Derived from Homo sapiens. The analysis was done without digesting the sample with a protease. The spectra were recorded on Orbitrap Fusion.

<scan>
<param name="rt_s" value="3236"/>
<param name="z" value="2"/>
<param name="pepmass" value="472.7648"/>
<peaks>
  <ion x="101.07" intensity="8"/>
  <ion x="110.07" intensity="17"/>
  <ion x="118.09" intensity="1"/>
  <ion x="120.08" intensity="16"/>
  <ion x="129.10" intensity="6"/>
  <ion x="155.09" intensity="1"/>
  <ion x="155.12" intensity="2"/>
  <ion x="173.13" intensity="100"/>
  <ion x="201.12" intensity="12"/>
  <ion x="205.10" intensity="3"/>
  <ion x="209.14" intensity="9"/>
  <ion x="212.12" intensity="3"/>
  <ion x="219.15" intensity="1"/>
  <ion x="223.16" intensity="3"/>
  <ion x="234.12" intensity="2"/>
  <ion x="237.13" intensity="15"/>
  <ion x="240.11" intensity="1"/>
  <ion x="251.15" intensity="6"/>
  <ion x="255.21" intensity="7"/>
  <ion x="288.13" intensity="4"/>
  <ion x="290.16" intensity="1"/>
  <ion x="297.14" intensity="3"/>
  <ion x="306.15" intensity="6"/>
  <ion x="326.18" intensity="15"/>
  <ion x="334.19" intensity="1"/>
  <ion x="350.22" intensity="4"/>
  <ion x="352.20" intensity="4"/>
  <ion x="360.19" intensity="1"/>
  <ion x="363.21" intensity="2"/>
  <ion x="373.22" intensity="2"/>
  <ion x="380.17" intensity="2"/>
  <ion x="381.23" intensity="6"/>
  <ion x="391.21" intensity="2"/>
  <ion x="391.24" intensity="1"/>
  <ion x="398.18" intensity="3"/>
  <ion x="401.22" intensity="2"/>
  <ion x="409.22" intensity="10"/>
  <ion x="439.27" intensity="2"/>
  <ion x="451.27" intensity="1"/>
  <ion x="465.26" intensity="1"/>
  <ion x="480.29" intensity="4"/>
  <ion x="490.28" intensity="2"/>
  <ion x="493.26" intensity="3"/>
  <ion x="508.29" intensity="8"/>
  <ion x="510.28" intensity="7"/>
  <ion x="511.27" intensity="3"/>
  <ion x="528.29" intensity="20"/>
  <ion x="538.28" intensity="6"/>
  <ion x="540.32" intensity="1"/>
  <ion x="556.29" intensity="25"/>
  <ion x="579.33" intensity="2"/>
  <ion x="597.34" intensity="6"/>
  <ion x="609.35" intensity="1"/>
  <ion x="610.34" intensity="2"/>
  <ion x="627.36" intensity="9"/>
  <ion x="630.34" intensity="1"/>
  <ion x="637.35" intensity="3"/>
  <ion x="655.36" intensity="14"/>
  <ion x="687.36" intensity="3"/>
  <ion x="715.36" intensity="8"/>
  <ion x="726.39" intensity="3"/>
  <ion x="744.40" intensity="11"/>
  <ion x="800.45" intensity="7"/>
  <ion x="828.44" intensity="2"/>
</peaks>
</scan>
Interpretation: TVFGTLHVA (99%)
Modified residues: none
Chemical formula: C44H69N11O12
Theoretical neutral mass: 943.5127 Da
Precursor mass error: +2.5 ppm
Intensity explained: 57%
From protein: Stromal interaction molecule 2 (STIM2, Q9P246)
Species: Homo sapiens
Precursor neutral mass: 943.515 Da
Order taken from the database: T1-V2, H7-A9
What each peak is: imm(H) = 110.07 | imm(F) = 120.08 | a2 = 173.13 | b2 = 201.12 | FG internal = 205.10 | HV-28 internal = 209.14 | LH-28 internal = 223.16 | HV internal = 237.13 | LH internal = 251.15 | FGT-18 internal = 288.13 | FGT internal = 306.15 | y3 = 326.18 | TLH-18 internal = 334.19 | LHV internal = 350.22 | TLH internal = 352.20 | GTLH internal = 409.22 | y4 = 439.27 | TLHV internal = 451.27 | y5 = 540.32 | y6-18 = 579.33 | y6 = 597.34 | y7-18 = 726.39 | y7 = 744.40